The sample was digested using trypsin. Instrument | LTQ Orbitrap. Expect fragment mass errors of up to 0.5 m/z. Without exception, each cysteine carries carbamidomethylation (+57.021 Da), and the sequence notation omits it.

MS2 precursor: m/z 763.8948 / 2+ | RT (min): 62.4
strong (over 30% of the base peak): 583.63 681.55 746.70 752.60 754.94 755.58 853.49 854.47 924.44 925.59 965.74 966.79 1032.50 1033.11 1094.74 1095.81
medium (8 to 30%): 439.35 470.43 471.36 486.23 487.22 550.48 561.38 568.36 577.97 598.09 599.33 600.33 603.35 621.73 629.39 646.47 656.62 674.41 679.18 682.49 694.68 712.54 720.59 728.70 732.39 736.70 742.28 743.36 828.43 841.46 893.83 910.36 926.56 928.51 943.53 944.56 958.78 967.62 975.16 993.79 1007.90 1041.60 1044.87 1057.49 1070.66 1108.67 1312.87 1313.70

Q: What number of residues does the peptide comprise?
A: The peptide has 15 residues.

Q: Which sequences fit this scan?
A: IGDFGLATALENDGK[+6.0201]
Probability correct: 0.99
Also possible: none in contention

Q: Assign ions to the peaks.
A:
754.94: parent-H2O++
924.44: y(9)
853.49: y(8)
681.55: y(6)
925.59: y(9) M+1
752.60: y(7)
854.47: y(8) M+1
1094.74: y(11)
439.35: y(4)
568.36: y(5)
682.49: y(6) M+1
674.41: b(7)
828.43: b(9)-H2O
1070.66: b(11)-H2O
603.35: b(6)
679.18: y(13)++
621.73: y(12)++

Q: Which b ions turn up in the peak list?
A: b6 and b7.